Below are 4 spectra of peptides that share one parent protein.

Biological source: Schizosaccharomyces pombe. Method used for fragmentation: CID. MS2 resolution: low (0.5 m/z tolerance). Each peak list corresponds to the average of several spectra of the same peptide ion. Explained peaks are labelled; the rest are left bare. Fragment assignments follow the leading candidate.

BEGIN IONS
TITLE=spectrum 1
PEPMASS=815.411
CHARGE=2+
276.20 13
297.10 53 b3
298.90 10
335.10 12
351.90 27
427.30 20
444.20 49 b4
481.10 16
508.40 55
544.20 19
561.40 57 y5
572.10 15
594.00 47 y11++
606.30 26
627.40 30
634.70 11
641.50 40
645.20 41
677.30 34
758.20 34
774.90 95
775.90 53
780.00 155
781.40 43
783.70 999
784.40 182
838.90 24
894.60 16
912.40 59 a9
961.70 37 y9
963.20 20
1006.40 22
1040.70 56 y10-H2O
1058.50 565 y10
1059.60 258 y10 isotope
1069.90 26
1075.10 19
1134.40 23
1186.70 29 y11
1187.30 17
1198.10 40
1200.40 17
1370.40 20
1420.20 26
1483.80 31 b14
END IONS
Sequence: Q[Gln->pyro-Glu]NAM[Oxidation]KPGITEETAIK
Probability correct: 0.99

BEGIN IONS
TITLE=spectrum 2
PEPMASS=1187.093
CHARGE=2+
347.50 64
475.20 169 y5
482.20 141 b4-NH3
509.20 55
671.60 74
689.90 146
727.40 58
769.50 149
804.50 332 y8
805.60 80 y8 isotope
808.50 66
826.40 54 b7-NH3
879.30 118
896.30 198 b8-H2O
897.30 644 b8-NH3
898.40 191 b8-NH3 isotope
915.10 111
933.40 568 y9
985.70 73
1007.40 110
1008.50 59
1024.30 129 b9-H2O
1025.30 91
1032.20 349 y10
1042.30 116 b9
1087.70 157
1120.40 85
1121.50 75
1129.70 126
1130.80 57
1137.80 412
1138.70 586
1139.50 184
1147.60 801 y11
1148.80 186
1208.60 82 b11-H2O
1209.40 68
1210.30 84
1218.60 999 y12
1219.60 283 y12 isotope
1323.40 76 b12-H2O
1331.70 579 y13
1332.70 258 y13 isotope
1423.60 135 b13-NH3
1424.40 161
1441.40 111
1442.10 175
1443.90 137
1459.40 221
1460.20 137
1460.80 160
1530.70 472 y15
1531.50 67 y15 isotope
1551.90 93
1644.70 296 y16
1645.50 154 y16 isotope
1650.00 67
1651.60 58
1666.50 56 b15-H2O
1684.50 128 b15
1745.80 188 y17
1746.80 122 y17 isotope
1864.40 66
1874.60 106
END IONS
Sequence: QQIEETNAQIADVEDTLGATVK
Probability correct: 0.99

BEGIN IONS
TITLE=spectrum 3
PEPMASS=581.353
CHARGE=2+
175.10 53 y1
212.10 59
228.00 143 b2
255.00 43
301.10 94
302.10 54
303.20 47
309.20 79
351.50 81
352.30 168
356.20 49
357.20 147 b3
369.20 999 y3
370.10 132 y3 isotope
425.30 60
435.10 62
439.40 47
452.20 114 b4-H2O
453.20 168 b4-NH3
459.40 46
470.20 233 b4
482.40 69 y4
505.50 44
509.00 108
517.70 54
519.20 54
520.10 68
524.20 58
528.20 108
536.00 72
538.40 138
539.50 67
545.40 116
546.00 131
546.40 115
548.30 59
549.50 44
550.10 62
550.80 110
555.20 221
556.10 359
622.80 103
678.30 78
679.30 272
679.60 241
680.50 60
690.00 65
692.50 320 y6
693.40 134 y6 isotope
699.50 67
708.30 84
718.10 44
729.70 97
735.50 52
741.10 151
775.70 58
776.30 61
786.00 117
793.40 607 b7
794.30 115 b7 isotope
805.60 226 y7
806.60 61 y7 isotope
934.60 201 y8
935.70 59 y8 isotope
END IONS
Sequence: NLELLPIPPR
Probability correct: 0.98

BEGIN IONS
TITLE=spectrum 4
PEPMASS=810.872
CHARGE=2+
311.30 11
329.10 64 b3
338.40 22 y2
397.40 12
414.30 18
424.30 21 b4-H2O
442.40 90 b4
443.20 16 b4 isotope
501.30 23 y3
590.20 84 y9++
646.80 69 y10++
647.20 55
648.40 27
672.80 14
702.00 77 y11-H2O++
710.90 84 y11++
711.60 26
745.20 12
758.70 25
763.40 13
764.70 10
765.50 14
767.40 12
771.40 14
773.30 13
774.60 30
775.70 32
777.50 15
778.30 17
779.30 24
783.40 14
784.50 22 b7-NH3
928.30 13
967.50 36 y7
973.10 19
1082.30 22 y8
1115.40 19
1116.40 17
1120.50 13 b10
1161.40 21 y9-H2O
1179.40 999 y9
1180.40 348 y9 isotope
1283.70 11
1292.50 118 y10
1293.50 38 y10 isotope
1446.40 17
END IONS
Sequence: SLQIPDM[Oxidation]GDFYYR
Probability correct: 0.99

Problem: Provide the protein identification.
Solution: Glutamate synthase [NADH] (glt1, Q9C102).